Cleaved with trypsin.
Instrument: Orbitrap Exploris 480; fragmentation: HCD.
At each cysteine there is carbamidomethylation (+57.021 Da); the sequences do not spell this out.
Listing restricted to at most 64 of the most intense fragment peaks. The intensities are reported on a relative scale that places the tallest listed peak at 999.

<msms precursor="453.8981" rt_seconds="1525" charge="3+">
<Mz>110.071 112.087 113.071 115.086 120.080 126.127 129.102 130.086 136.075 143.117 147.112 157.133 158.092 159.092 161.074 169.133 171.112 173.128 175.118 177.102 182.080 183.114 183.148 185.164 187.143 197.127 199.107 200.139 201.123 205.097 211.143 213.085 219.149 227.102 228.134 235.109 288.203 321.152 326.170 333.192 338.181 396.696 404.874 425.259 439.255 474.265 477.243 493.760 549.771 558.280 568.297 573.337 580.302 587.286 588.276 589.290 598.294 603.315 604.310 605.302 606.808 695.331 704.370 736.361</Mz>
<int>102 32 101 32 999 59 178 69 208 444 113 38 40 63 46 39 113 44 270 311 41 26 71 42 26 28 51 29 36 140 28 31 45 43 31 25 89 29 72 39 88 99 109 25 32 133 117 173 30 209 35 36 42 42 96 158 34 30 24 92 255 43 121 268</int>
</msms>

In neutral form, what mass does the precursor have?
The expression (m/z − 1.00728) × 3 evaluates to 1358.672 Da.

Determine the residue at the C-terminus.
R, arginine.

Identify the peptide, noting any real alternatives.
- FPEFREEHIR, 0.99

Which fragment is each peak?
120.08 is Imm-F, 175.12 is y1, 606.81 is y9^2, 558.28 is y8^2, 493.76 is y7^2, 404.87 is y9^3, 110.07 is Imm-H, 288.20 is y2, 158.09 is y1-NH3, 598.29 is y9-NH3^2, 112.09 is Imm-R-NH3, 549.77 is y8-NH3^2, 425.26 is y3